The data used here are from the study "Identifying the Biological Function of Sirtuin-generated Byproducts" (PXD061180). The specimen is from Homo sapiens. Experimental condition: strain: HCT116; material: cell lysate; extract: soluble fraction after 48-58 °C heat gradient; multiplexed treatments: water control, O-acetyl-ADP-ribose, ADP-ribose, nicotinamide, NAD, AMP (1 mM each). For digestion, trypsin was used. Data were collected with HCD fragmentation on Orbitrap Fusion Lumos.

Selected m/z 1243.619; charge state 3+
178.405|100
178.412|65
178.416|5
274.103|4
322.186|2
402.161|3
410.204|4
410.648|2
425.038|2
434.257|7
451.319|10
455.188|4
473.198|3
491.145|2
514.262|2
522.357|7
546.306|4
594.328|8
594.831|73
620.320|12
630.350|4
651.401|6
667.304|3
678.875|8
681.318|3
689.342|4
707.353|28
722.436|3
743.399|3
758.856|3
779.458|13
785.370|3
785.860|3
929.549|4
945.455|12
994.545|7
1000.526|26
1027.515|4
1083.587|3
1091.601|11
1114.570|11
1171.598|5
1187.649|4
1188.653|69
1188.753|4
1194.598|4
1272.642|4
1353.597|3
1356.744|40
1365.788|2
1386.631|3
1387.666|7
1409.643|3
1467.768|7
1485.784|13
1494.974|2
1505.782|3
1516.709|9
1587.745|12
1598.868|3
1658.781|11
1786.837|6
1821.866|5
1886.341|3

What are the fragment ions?
451.319 y1+ +K(+304.21)
522.357 y2+ +A
651.401 y3+ +E
722.436 y4+ +A
779.458 y5+ +G
994.545 y7+ +SQ
1091.601 y8+ +P
546.306 y8++
1188.653 y9+ +P
594.831 y9++
630.350 y10++ +A
1356.744 y11+ +P
678.875 y11++
1485.784 y12+ +E
743.399 y12++
1598.868 y13+ +I
434.257 b1+ +(+304.21)-E
620.320 b3+ +GE
707.353 b4+ +S
1000.526 b7+ +PPV
1114.570 b8+ +N
1171.598 b9+ +G
1272.642 b10+ +T
1387.666 b11+ +D
1516.709 b12+ +E
1587.745 b13+ +A
1658.781 b14+ +A
1786.837 b16+ +GA
1467.768 y12-H2O+
1027.515 y19-NH3++
689.342 b4-H2O+
274.103 internal GES
410.204 internal PPSQ

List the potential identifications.
1. (+304.21)-EGESPPVNGTDEAAGATGDAIEPAPPSQGAEAK(+304.21) [confident]

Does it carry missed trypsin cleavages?
Zero missed sites.

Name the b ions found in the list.
b1, b3, b4, b7, b8, b9, b10, b11, b12, b13, b14 and b16.

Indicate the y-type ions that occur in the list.
y1, y2, y3, y4, y5, y7, y8, y9, y10, y11, y12 and y13.

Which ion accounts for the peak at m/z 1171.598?
The ion observed at m/z 1171.598 is b9+. It represents the first 9 residues (EGESPPVNG), charge 1+.